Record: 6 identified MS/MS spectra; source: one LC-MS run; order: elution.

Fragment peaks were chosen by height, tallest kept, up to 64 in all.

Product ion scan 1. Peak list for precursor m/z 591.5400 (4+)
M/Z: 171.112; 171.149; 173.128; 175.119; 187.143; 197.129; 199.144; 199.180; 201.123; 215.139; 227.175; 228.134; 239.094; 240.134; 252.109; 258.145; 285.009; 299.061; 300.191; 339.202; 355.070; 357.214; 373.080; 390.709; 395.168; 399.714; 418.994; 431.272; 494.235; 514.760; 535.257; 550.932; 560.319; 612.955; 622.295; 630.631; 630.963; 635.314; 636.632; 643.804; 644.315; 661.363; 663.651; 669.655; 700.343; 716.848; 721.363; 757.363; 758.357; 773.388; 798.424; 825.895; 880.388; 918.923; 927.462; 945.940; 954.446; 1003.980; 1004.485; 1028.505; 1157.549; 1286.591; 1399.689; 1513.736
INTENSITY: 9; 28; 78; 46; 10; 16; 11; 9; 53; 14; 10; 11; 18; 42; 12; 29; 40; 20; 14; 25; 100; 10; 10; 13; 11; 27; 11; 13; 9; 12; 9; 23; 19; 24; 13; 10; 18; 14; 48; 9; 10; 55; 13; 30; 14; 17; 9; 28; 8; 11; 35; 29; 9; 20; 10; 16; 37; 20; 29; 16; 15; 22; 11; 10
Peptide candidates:
- [+43.0058]-ITVVAGEHNIEETEHTEQKR (90%)
Labelled peaks: y1 at 175.119, y3 at 431.272, y4 at 560.319, y5 at 661.363, y6 at 798.424, y6 2+ at 399.714, y7 at 927.462, y8 at 1028.505, y8 2+ at 514.760, y9 at 1157.549, y10 at 1286.591, y10 2+ at 643.804, y11 at 1399.689, y11 2+ at 700.343, y12 at 1513.736, y12 2+ at 757.363, y13 2+ at 825.895, y13 3+ at 550.932, y15 2+ at 918.923, y15 3+ at 612.955, y16 2+ at 954.446, y16 3+ at 636.632, y17 2+ at 1003.980, y17 3+ at 669.655, b2 at 258.145, b3 at 357.214, y6-H2O 2+ at 390.709, y16-NH3 2+ at 945.940, b2-H2O at 240.134, b3-H2O at 339.202, int(VA) at 171.112, int(VV-CO) at 171.149, int(TV-CO) at 173.128, int(VV) at 199.144, int(TV) at 201.123, int(NI) at 228.134, int(HN) at 252.109, int(TVV) at 300.191, int(AGEH) at 395.168, int(EHNI) at 494.235, y17 2+ isotope at 1004.485

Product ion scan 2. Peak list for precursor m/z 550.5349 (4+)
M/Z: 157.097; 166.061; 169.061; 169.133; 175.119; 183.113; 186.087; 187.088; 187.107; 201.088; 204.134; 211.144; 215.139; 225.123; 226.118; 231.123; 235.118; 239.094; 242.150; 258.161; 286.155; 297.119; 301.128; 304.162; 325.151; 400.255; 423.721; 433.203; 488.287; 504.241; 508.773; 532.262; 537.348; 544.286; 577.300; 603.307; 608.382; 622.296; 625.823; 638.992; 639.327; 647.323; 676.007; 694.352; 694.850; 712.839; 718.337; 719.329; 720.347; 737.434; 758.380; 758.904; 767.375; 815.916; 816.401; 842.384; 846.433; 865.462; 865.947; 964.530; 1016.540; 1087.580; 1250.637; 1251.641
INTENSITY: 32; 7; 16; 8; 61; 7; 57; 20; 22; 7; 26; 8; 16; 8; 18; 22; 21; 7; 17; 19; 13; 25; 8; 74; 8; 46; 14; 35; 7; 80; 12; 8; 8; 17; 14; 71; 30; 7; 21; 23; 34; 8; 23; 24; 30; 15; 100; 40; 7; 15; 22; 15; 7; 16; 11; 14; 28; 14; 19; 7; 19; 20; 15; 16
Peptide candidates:
- [+43.0058]-LQGQVDKHYAGLKDVAEER (99%)
Labelled peaks: y1 at 175.119, y2 at 304.162, y3 at 433.203, y4 at 504.241, y5 at 603.307, y6 at 718.337, y7 at 846.433, y7 2+ at 423.721, y9 at 1016.540, y9 2+ at 508.773, y10 at 1087.580, y10 2+ at 544.286, y11 at 1250.637, y11 2+ at 625.823, y12 2+ at 694.352, y14 2+ at 815.916, y15 3+ at 577.300, y17 3+ at 638.992, b1 at 157.097, y2-H2O at 286.155, b3-NH3 at 325.151, int(QG) at 186.087, int(AE) at 201.088, int(AGL) at 242.150, int(HY) at 301.128, y17 3+ isotope at 639.327, y12 2+ isotope at 694.850, y11 isotope at 1251.641

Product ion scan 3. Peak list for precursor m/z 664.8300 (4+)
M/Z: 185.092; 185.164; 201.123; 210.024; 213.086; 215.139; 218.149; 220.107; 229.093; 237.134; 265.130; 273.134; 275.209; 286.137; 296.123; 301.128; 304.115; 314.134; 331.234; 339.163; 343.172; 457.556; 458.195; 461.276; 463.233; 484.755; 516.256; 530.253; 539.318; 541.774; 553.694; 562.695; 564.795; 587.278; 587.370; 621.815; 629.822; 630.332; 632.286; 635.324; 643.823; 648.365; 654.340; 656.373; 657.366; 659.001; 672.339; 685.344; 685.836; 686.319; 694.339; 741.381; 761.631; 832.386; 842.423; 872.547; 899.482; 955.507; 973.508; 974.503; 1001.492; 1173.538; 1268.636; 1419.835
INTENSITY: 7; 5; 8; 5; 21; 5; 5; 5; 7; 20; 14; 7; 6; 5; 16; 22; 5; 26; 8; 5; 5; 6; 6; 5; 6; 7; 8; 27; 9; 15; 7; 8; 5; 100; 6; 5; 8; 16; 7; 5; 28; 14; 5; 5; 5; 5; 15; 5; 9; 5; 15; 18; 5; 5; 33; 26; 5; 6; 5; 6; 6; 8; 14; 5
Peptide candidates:
- HYSRLEIC[+57.0215]NLTPDTLTSDTYKK with an M+1 precursor (90%)
Labelled peaks: y2 at 275.209, y4 at 539.318, y5 at 654.340, y6 at 741.381, y7 at 842.423, y8 at 955.507, y11 at 1268.636, y12 2+ at 685.344, b2 at 301.128, b7 at 899.482, b8 2+ at 530.253, b9 at 1173.538, b9 2+ at 587.278, b10 2+ at 643.823, b11 2+ at 694.339, b11 3+ at 463.233, b17 2+ at 1001.492, b11-NH3 2+ at 685.836, a2 at 273.134, int(PD-CO) at 185.092, int(PD) at 213.086, int(LT) at 215.139, int(TPD-H2O) at 296.123, int(TSD) at 304.115, int(TPD) at 314.134

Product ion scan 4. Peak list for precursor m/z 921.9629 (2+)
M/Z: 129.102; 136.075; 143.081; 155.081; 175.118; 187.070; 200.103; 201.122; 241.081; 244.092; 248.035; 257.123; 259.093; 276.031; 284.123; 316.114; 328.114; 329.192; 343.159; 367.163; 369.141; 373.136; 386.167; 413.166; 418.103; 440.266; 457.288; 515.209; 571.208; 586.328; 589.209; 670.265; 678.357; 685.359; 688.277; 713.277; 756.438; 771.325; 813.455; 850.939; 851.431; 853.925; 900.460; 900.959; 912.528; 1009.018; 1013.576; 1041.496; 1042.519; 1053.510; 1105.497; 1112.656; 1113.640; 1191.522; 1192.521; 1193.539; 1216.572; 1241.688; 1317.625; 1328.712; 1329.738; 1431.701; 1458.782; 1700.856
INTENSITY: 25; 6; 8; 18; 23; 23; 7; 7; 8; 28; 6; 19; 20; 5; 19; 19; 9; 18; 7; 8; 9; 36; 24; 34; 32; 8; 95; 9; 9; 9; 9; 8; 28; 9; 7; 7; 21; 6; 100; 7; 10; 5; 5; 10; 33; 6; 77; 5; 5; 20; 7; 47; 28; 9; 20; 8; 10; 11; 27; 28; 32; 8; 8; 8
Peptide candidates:
- [+43.0058]-VGGEESEVTVGGLEPGRK (99%)
Labelled peaks: y4 at 457.288, y5 at 586.328, y7 at 756.438, y8 at 813.455, y9 at 912.528, y10 at 1013.576, y11 at 1112.656, y12 at 1241.688, y13 at 1328.712, y17 at 1700.856, y17 2+ at 850.939, b1 at 143.081, b2 at 200.103, b3 at 257.123, b4 at 386.167, b5 at 515.209, y1-H2O at 129.102, y4-NH3 at 440.266, b7-H2O at 713.277, int(PG) at 155.081, int(GE) at 187.070, int(VT) at 201.122, int(EE-H2O) at 241.081, int(GGE) at 244.092, int(EE) at 259.093, int(EPG) at 284.123, int(GEE) at 316.114, int(GGEE) at 373.136

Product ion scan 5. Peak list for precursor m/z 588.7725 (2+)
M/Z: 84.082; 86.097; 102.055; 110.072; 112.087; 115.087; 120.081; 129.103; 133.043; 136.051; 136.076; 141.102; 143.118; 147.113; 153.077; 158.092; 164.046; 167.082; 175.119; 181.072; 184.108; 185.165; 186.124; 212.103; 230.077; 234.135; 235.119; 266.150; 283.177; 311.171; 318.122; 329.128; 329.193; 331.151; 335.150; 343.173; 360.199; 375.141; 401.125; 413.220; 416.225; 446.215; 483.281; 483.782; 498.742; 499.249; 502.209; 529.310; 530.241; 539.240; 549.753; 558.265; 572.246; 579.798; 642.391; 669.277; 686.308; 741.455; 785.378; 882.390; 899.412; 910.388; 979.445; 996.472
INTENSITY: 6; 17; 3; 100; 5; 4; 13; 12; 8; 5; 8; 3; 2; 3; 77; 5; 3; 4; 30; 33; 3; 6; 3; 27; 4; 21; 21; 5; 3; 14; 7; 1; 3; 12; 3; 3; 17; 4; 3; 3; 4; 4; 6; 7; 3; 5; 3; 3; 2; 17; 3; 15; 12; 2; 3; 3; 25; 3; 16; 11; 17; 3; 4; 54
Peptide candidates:
- [+43.0058]-HPNVFGFC[+57.0215]R (99%)
Labelled peaks: y1 at 175.119, y2 at 335.150, y4 at 539.240, y5 at 686.308, y6 at 785.378, y7 at 899.412, y8 at 996.472, y8 2+ at 498.742, b1 at 181.072, y1-NH3 at 158.092, y2-NH3 at 318.122, y5-NH3 at 669.277, y7-NH3 at 882.390, y8-NH3 at 979.445, b3-NH3 at 375.141, a1 at 153.077, int(PN-CO) at 184.108, int(PN) at 212.103, int(PNV) at 311.171, imm H at 110.072, imm R-NH3 at 112.087, imm F at 120.081, imm C(cam) at 133.043

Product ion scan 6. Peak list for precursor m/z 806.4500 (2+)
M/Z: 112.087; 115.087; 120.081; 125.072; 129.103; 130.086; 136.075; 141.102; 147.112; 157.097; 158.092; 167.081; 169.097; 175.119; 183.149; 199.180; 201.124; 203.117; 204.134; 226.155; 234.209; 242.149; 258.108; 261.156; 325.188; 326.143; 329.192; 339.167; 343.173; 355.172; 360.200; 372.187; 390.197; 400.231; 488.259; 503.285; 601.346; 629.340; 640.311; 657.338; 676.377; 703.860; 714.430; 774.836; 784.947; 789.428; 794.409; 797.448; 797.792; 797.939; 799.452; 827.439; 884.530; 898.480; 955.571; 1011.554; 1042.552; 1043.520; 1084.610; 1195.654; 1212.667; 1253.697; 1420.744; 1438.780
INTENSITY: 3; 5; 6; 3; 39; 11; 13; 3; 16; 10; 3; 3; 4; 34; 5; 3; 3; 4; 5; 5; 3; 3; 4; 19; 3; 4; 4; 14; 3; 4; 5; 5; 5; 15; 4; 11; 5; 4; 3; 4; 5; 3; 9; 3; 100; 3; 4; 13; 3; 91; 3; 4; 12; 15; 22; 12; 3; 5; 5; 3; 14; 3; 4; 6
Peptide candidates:
- [+43.0058]-LSRQEAVALLQGQR (99%)
Labelled peaks: y1 at 175.119, y3 at 360.200, y4 at 488.259, y5 at 601.346, y6 at 714.430, y8 at 884.530, y9 at 955.571, y10 at 1084.610, y11 at 1212.667, b1 at 157.097, b3 at 400.231, b5 at 657.338, b7 at 827.439, b8 at 898.480, b9 at 1011.554, y1-NH3 at 158.092, y3-NH3 at 343.173, y11-NH3 at 1195.654, y12-NH3 2+ at 676.377, y13-NH3 at 1438.780, b5-NH3 at 640.311, b13-NH3 at 1420.744, a1 at 129.103, a5 at 629.340, p-H2O 2+ at 797.448, p-NH3 2+ at 797.939, int(LQ) at 242.149, int(QE) at 258.108, imm R-NH3 at 112.087

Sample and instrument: This one is from Homo sapiens. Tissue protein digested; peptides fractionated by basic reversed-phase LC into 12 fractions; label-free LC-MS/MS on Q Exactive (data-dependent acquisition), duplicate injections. The sample: material: lung tissue; clinical group: adjacent non-tumor lung; method: label-free LC-MS/MS, Q Exactive, basic reversed-phase fractionation; fraction: bRPLC fraction 02. Proteolytic enzyme: trypsin. Precursor fragmentation: HCD.